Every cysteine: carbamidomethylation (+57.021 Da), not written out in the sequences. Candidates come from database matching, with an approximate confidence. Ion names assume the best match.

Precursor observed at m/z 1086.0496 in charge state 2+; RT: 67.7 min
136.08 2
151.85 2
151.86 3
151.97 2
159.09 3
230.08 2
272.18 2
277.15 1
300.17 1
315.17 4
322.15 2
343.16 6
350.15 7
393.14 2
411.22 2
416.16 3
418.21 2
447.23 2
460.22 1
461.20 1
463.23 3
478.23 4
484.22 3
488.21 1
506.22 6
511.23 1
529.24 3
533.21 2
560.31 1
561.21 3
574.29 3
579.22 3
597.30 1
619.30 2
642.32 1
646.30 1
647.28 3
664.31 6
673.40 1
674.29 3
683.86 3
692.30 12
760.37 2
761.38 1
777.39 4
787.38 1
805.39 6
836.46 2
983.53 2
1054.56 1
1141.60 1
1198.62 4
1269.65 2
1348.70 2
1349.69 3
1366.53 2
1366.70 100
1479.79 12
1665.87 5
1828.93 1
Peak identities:
447.23  y4
560.31  y5
673.40  y6
836.46  y7
983.53  y8
1054.56  y9
1141.60  y10
1198.62  y11
1269.65  y12
1366.70  y13
683.86  y13^2
1479.79  y14
1665.87  y15
1828.93  y16
230.08  b3
343.16  b4
506.22  b5
692.30  b6
805.39  b7
1348.70  y13-18
1349.69  y13-17
488.21  b5-18
674.29  b6-18
787.38  b7-18
315.17  a4
478.23  a5
664.31  a6
777.39  a7
272.18  int. WI-28
277.15  int. IY
300.17  int. WI
322.15  int. YW-28
350.15  int. YW
463.23  int. IYW
136.08  imm(Y)
159.09  imm(W)
Proposed peptide: GGDIYWIPAGSAFYLLNTGR, probability 99%
PTMs: none
Error: -0.0 ppm
Cleavages seen: 14 of 19
Measured neutral mass: 2170.085 Da
Residues whose order the peaks leave open: G1-D3, N17-R20

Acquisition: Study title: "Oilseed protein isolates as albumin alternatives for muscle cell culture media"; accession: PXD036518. Recorded for this sample: organism: Brassica napus; material: rapeseed protein isolate; extract: alkaline extraction, acid precipitation, soluble at pH 7.2, ultrafiltration 3 kDa. Enzyme used for proteolysis: trypsin. The instrument in this experiment was Orbitrap Exploris 480; ions were fragmented by HCD.